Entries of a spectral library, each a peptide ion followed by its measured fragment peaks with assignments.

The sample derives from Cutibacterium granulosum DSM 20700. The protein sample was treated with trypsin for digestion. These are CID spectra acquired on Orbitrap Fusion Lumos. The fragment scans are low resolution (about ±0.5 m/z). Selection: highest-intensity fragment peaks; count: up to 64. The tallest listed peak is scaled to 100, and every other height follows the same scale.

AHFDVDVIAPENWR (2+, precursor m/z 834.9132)
(313.39) 6
(338.20) 7 = b3-H2O
(341.22) 6
(356.19) 11 = b3
(357.24) 7
(418.22) 7
(471.14) 22 = b4
(475.30) 10 = y3
(525.36) 6
(570.35) 21 = b5
(640.45) 8
(678.29) 6
(685.32) 19 = b6
(686.25) 13
(701.40) 98 = y5
(702.37) 61
(703.34) 10
(711.58) 6
(772.33) 100 = y6
(773.46) 69
(774.27) 7
(778.64) 6
(779.50) 9
(784.44) 47 = b7
(785.46) 24 = b7 isotope
(803.72) 11
(807.54) 10
(817.62) 14
(826.20) 9 = prec-H2O++
(826.97) 8
(865.41) 6
(866.53) 9
(885.53) 65 = y7
(886.49) 33 = y7 isotope
(890.45) 7
(897.55) 70 = b8
(898.46) 36 = b8 isotope
(914.63) 6
(968.63) 69 = b9
(969.55) 48 = b9 isotope
(970.57) 8
(983.83) 10
(984.70) 16 = y8
(985.66) 16
(1005.36) 7
(1015.57) 6
(1017.78) 11
(1027.62) 7
(1028.46) 7
(1029.81) 7
(1064.89) 7
(1099.65) 39 = y9
(1100.62) 20 = y9 isotope
(1144.58) 7
(1145.59) 10
(1214.57) 7
(1215.61) 11
(1218.59) 6
(1313.67) 16 = y11
(1328.65) 12
(1349.85) 8
(1426.73) 7
(1460.89) 14 = y12
(1461.73) 16 = y12 isotope
Confidence in the match: firm